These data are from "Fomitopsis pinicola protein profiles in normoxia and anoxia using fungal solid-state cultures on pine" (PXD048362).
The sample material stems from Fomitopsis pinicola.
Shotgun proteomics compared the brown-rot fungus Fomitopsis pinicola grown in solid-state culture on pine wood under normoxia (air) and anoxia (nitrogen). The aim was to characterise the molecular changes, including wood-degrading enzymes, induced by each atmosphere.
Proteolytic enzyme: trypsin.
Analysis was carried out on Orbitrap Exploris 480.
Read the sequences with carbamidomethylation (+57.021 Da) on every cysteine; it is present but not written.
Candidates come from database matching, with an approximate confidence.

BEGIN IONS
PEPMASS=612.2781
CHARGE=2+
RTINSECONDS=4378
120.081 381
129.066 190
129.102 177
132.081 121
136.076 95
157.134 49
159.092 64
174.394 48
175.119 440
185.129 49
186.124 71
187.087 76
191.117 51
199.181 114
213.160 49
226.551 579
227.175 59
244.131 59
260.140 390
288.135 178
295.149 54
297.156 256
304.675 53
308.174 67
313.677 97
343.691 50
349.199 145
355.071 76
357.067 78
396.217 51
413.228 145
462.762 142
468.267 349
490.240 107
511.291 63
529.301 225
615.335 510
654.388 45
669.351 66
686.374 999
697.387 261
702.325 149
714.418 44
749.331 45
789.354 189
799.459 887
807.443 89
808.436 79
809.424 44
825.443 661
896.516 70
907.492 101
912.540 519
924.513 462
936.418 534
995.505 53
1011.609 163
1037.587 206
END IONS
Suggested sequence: TWFSPDWER (99%)
Modifications: none | Chemical formula: C58H74N14O16 | Calculated monoisotopic mass: 1222.5407 Da | Explained intensity: 21% | Backbone bonds with an ion: 5 of 8 | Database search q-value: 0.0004 | Protein match: NADP-dependent oxidoreductase domain-containing protein (FOMPIDRAFT_1023018, S8EAD7) | Protein positions: 261-269
Peak annotations: 120.081 -> immonium F, 159.092 -> immonium W, 175.119 -> y1+, 260.140 -> a2+, 288.135 -> b2+, 490.240 -> y3+, 702.325 -> y5+, 789.354 -> y6+, 936.418 -> y7+